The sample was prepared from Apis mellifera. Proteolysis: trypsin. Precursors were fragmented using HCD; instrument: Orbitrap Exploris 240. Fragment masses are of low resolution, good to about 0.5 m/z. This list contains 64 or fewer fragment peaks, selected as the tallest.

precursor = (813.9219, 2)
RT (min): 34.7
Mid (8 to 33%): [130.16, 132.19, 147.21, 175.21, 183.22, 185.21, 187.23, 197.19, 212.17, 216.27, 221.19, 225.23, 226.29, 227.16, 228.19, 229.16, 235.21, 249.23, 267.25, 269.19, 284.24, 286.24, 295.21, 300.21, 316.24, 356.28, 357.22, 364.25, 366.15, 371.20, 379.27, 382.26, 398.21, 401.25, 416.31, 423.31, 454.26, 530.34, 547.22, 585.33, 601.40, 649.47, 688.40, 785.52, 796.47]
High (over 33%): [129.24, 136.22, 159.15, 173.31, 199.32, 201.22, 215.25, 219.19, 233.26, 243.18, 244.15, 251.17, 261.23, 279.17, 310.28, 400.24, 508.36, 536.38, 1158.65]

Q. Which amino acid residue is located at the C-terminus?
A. K (lysine).

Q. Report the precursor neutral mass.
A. From (m/z − 1.00728) × 2 we get 1625.829 Da.

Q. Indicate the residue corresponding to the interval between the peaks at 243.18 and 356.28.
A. The gap is 113.10, which matches leucine or isoleucine (L/I), residue mass 113.08.

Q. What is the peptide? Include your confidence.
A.
1. EIIIGGENISAGYYK (secure, 99%)

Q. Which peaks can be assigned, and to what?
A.
ion	m/z
y1-18	129.24
immonium Y	136.22
y1	147.21
a2	215.25
b2-18	225.23
b2	243.18
y2	310.28
b3	356.28
b5-18	508.36
y4	530.34
y5	601.40
y6	688.40
y11	1158.65

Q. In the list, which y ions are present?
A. y1, y2, y4, y5, y6 and y11.